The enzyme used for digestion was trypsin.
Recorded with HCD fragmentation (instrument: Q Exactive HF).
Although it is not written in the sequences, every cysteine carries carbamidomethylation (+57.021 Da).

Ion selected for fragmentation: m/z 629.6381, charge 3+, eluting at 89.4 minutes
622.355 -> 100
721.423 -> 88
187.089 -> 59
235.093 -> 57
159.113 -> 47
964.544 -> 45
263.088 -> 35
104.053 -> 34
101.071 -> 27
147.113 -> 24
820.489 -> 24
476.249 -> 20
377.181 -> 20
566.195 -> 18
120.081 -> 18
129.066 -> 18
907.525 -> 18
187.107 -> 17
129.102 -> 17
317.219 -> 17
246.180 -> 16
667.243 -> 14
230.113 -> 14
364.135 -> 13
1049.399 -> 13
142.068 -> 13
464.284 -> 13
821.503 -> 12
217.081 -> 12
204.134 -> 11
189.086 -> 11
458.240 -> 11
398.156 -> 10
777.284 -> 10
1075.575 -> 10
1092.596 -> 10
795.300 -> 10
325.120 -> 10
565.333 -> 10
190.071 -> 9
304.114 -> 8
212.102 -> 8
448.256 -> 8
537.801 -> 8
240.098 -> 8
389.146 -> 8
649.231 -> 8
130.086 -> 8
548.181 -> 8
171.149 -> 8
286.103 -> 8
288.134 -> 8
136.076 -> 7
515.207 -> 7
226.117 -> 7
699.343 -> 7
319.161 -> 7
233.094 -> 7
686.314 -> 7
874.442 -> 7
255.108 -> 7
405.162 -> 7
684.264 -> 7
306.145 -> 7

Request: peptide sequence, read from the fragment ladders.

Precursor (3+) at m/z 629.6381: neutral mass 1885.892 Da.

y-ion series, C-terminus onward, starting at 19.018 (water plus a proton):
y1 147.113: +128.095 = K
y2 246.180: +99.067 = V
y3 317.219: +71.039 = A
y4 464.284: +147.065 = F
y5 565.333: +101.049 = T
y6 622.355: +57.022 = G
y7 721.423: +99.068 = V
y8 820.489: +99.066 = V
y9 907.525: +87.036 = S
y10 964.544: +57.019 = G
y11 1092.596: +128.052 = Q
Taking the last y ion from MH+ leaves 794.30 = a gap of unknown composition

b-ion ladder, read starting at the N-terminus, from a single proton (1.007):
b2 263.088: +262.081 = maybe D + F, or D + M(+15.99), or M + M; order not shown
b3 364.135: +101.047 = T
b5 566.195: +202.060 = maybe A + M, or D + S; order not shown
b6 667.243: +101.048 = T
b7 795.300: +128.057 = Q

Result: [gap 262.081]T[gap 202.060]TQQGSVVGTFAVK, incomplete where a mass is shown.

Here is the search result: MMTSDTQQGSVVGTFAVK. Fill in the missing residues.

MM weighs 262.081, for the gap of 262.081.
SD weighs 202.059, for the gap of 202.060.
Peptide mass: 1885.891 Da (calculated).

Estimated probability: 0.99
Interpreted peaks: 101.071 -> imm Q, 104.053 -> imm M, 120.081 -> imm F, 129.102 -> y1-H2O, 130.086 -> y1-NH3, 147.113 -> y1, 159.113 -> y3²⁺, 187.107 -> internal SV, 189.086 -> internal TS, 212.102 -> internal TQ-H2O, 217.081 -> internal DT, 230.113 -> internal TQ, 233.094 -> internal MT, 235.093 -> a2, 246.180 -> y2, 263.088 -> b2, 286.103 -> internal TSD-H2O, 288.134 -> internal GTF-H2O, 304.114 -> internal TSD, 306.145 -> internal GTF, 317.219 -> y3, 364.135 -> b3, 377.181 -> internal GTFA, 405.162 -> internal TSDT, 464.284 -> y4, 537.801 -> y11-H2O²⁺, 548.181 -> b5-H2O, 565.333 -> y5, 566.195 -> b5, 622.355 -> y6, 649.231 -> b6-H2O, 667.243 -> b6, 721.423 -> y7, 777.284 -> b7-H2O, 795.300 -> b7, 820.489 -> y8, 907.525 -> y9, 964.544 -> y10, 1049.399 -> b10-H2O, 1075.575 -> y11-NH3, 1092.596 -> y11